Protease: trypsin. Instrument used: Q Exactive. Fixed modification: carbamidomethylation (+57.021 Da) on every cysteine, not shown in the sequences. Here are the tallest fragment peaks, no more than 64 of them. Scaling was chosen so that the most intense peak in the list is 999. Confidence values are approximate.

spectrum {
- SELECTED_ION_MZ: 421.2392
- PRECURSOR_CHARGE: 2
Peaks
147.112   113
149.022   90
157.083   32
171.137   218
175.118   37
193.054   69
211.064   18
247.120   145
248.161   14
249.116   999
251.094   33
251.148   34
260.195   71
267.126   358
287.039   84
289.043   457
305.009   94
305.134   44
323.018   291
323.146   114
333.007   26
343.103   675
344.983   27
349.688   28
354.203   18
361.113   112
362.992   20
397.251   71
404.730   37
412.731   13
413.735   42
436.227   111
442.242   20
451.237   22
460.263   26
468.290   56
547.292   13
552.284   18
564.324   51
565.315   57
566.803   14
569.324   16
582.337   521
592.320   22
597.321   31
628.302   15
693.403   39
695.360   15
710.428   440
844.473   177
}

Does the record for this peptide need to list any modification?
Nope.

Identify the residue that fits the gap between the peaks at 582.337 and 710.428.
Taking the difference yields 128.091, in agreement with lysine (K), residue mass 128.095.

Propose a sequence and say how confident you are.
MKNAHLK 0.99

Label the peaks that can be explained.
- y5, 582.34
- y6, 710.43
- int(NAH), 323.15
- y1, 147.11
- int(NAHL), 436.23
- y2, 260.20
- y3, 397.25
- y4, 468.29
- y6-NH3, 693.40
- int(KNAH), 451.24
- b6, 695.36

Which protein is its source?
Complement component C9 (C9, P02748), residues 484 to 490.

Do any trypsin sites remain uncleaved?
Missed sites: 1, after K2.